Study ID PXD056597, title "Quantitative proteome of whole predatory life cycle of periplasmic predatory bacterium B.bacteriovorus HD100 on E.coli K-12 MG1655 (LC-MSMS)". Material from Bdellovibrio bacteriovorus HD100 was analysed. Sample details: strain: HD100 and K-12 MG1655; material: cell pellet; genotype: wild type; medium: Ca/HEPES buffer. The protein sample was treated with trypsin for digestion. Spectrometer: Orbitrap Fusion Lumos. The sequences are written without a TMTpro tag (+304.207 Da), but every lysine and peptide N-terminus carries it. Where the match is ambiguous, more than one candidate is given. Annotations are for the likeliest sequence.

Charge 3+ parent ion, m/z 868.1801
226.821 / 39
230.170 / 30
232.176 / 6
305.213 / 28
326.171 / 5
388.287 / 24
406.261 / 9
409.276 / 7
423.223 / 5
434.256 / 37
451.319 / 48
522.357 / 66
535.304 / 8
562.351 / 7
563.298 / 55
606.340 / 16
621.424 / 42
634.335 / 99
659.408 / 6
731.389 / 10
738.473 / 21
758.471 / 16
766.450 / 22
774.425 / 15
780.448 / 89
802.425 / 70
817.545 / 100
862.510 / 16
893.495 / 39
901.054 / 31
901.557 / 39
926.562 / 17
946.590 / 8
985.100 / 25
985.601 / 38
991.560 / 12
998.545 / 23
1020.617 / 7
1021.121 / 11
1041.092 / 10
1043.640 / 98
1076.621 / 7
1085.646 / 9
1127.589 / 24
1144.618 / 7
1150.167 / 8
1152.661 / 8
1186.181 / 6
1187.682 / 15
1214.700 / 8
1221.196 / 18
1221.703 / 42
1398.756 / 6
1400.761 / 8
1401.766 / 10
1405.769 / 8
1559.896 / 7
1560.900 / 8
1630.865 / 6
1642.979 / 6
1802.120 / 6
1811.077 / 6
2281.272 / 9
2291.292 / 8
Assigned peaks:
y1 451.319
y2 522.357
y3 621.424
y5 817.545
y5^2 409.276
y6 946.590
y7 1043.640
y8^2 738.473
y11^2 901.054
y13^2 985.100
y14^2 1020.617
b1 434.256
b2 563.298
b3 634.335
b4 731.389
b5 802.425
b7 998.545
b8 1127.589
b9 1559.896
b9^2 780.448
b11^2 893.495
b13^2 991.560
b14^2 1041.092
a1 406.261
a2 535.304
a3 606.340
a5 774.425
precursor-17^3 862.510
int(PVE) 326.171
int(PEPV) 423.223
int(EK) 562.351
int(EKP) 659.408
int(PVEK) 758.471
int(PAPVEK) 926.562
cleaved tag 305.213
y11^2 isotope 901.557
y13^2 isotope 985.601
y14^2 isotope 1021.121
b9 isotope 1560.900
Best match: EEAPAPVEKPEPVVAK
Conf.: very high
Other candidates: n/a
Molecular formula: C100[13C]21H199N21[15N]6O34 | Theoretical neutral mass: 2601.5199 Da | Mass error: -0.6 ppm | Bond coverage: 13 of 15 | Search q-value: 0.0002 | Source protein: Translation initiation factor IF-2 (infB, Q6MMS6) | Location: 170-185 | Organism: Bdellovibrio bacteriovorus